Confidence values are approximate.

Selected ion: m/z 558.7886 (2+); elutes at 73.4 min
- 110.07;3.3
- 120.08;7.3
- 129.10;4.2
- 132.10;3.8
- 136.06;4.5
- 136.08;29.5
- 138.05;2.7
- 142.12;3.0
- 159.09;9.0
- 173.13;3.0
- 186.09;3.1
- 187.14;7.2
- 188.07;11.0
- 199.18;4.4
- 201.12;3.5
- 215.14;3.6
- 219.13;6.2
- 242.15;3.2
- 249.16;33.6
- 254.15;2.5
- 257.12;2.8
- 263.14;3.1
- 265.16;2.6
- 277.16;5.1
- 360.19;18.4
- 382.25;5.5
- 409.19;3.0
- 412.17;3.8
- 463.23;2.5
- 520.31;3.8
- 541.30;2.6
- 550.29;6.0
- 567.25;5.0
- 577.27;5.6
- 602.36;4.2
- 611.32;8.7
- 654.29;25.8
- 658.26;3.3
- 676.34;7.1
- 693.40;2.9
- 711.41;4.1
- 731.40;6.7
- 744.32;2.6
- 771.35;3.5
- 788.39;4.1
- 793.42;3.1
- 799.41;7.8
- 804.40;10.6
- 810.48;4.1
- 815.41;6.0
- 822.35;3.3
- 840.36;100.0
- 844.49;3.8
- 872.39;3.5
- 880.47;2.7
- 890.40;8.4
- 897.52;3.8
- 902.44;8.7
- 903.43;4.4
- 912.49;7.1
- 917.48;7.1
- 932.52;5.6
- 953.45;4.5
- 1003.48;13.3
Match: ITNDYQHLL (confident)
Chemical formula: C50H77N13O16; Calculated monoisotopic mass: 1115.5611 Da; Mass error: +1.4 ppm; Matched intensity: 17%; Bonds covered: 6 of 8; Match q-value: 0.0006; Measured neutral mass: 1115.563 Da
Fragment matches: 110.07 = immonium H | 132.10 = y_1 | 136.08 = immonium Y | 187.14 = a_2 | 215.14 = b_2 | 382.25 = y_3 | 788.39 = y_6 | 872.39 = b_7 | 902.44 = y_7 | 1003.48 = y_8

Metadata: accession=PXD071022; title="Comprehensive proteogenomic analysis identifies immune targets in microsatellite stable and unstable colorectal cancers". Organism: Homo sapiens. Protease: none. Source instrument: Orbitrap Ascend.